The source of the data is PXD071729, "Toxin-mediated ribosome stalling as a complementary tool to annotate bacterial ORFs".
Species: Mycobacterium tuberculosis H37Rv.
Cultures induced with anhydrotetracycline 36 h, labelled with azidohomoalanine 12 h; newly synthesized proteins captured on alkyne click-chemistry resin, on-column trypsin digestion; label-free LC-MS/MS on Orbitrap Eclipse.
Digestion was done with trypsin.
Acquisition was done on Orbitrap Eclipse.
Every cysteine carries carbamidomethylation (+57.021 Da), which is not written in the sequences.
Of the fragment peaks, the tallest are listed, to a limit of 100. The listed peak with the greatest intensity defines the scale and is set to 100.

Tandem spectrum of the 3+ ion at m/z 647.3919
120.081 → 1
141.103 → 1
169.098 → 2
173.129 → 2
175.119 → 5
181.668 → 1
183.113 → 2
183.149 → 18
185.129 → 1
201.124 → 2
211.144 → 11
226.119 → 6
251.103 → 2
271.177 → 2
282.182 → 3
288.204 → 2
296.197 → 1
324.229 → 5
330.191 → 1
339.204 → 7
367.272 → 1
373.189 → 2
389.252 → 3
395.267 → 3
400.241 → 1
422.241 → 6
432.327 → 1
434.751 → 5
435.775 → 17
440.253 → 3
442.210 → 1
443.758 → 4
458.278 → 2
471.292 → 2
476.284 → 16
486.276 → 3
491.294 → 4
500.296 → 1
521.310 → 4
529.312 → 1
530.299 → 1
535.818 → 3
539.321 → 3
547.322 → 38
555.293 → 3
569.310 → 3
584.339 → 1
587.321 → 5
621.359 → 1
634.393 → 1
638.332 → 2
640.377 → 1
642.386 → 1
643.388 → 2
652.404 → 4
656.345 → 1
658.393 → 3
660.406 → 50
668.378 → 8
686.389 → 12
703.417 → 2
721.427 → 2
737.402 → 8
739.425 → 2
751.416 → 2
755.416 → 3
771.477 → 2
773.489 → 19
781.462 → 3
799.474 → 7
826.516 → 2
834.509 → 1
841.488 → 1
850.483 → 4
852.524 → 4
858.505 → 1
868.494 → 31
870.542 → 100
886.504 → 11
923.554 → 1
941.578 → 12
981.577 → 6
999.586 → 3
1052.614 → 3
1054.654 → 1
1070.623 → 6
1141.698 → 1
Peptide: FPQLTVLSIAPLLASTIR
Chance of being right: 0.99
Could also be: none
Modified residues: none; Molecular formula: C91H154N22O24; Calculated mass: 1939.1506 Da; Mass error: +1.7 ppm; Protein match: Ribose-phosphate pyrophosphokinase (prs, P9WKE3); Species: Mycobacterium tuberculosis; Stretches of unproven order: F1-Q3
Peak labels: {"y8": 870.542, "y6": 660.406, "y5": 547.322, "b8-H2O": 868.494, "y7": 773.489, "PL-CO internal": 183.149, "y8(2+)": 435.775, "y4": 476.284, "b6": 686.389, "y9": 941.578, "b8": 886.504, "PL internal": 211.144, "b6-H2O": 668.378, "b7": 799.474, "PQL internal": 339.204, "PQ internal": 226.119, "b9-H2O": 981.577, "b10": 1070.623, "y1": 175.119, "PLL internal": 324.229, "b5": 587.321, "PQLTVL internal": 652.404, "y8-H2O": 852.524, "PQLTV internal": 539.321, "b4": 486.276, "IAP internal": 282.182, "PQLT internal": 440.253, "y3": 389.252, "b10-H2O": 1052.614, "b7-H2O": 781.462, "IAPL internal": 395.267, "b5-H2O": 569.310, "a6": 658.393, "b9": 999.586, "TV-CO internal": 173.129, "a7": 771.477, "y4-H2O": 458.278, "b3": 373.189, "TV internal": 201.124, "y2": 288.204, "TV-H2O internal": 183.113, "y9(2+)": 471.292, "y2-NH3": 271.177, "AP internal": 169.098, "y11": 1141.698, "Imm-F": 120.081, "y5-NH3": 530.299, "AP-CO internal": 141.103, "a8": 858.505, "IA internal": 185.129, "y5-H2O": 529.312}